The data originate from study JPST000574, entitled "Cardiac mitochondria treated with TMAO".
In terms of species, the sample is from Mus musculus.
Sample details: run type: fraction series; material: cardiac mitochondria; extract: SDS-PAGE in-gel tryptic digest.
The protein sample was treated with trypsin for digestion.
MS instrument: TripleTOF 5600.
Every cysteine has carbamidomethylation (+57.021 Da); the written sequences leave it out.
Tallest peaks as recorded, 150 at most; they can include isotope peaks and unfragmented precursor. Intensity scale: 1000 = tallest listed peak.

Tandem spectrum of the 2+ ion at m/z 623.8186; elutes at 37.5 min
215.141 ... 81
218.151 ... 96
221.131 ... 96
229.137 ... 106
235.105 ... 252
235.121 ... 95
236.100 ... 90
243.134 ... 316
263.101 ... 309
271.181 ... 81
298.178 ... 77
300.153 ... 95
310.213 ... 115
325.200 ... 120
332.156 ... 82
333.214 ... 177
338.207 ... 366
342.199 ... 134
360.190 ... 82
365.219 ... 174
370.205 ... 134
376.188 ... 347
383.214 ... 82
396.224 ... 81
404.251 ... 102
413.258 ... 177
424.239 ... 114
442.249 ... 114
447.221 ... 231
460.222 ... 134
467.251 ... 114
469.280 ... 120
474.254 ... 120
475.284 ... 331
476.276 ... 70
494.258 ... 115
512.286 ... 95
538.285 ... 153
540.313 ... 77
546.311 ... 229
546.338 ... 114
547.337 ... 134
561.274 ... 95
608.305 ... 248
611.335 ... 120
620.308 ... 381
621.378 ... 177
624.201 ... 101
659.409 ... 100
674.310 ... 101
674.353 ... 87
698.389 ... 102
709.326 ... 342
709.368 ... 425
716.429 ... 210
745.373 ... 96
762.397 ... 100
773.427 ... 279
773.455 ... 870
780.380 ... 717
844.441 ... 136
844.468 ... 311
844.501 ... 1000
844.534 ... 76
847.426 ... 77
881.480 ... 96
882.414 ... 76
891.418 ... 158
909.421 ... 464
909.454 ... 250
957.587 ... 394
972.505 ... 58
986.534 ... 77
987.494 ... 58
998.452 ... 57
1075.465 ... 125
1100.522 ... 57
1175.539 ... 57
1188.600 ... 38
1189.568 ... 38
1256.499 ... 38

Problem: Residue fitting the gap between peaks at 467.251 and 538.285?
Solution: The spacing comes out at 71.034. That corresponds to alanine (A), residue mass 71.037.

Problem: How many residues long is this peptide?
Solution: It has 11 residues.

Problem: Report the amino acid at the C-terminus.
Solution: The residue is lysine (K).

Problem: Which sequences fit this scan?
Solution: (pyro)-QLIEATNEFAK, 0.99

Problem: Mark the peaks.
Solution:
m/z 218.151: y2
m/z 310.213: a3
m/z 338.207: b3
m/z 365.219: y3
m/z 467.251: b4
m/z 494.258: y4
m/z 538.285: b5
m/z 608.305: y5
m/z 780.380: y7
m/z 882.414: b8
m/z 891.418: y8-H2O
m/z 909.421: y8
m/z 1100.522: b10

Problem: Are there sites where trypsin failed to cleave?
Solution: No, none.